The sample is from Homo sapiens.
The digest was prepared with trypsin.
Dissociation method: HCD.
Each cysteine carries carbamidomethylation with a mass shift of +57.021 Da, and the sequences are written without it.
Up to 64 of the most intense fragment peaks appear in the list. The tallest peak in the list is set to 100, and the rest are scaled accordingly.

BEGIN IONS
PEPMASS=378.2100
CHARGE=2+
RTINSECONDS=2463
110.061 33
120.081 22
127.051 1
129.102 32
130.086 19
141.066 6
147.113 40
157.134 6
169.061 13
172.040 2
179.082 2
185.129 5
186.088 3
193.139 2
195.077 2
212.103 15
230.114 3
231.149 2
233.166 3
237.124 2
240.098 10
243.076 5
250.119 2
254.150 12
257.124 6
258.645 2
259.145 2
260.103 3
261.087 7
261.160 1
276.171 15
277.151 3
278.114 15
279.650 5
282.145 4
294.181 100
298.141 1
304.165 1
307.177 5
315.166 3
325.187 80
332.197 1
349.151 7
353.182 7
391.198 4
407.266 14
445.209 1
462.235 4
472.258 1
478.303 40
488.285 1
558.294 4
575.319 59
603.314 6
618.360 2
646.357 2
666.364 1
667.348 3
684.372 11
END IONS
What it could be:
* (+43.01)-HPALFK | 90%
Theoretical neutral mass: 754.4126 Da | Bond coverage: 4 of 5 | From protein: Transitional endoplasmic reticulum ATPase (VCP, P55072) | Measured neutral mass: 754.405 Da | Order taken from the database: H1-P2
Peaks accounted for:
imm F	120.081
y1-H2O	129.102
y1-NH3	130.086
y1	147.113
y2-H2O	276.171
y2-NH3	277.151
y2	294.181
int. ALF	332.197
y3	407.266
y4	478.303